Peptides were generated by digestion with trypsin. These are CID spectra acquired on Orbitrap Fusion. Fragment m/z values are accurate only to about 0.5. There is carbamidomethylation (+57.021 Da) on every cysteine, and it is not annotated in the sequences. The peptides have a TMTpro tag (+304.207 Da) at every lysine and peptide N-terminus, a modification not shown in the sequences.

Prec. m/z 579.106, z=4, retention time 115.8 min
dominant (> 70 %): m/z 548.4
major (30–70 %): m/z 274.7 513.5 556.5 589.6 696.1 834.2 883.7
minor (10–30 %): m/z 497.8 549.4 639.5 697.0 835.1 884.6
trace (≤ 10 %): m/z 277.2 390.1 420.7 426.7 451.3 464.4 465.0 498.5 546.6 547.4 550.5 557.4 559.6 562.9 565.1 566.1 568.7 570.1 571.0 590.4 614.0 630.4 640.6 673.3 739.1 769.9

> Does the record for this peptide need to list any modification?
Modifications to report: none.

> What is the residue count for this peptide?
Length: 12 residues.

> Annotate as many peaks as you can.
* 451.3 = y1 +K
* 548.4 = y2 +P
* 274.7 = y2^2
* 497.8 = b3^2 +QKE
* 639.5 = b6^2 +PSV
* 696.1 = b7^2 +L
* 834.2 = b9^2 +FE
* 883.7 = b10^2 +V
* 549.4 = y2 13C

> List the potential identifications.
QKEPSVLFEVPK
Match confidence: very high, 99%

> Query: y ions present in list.
y1 and y2.

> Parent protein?
Synaptotagmin-like protein 4 (SYTL4, Q96C24), residues 176 to 187.

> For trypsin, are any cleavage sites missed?
1, located after K2.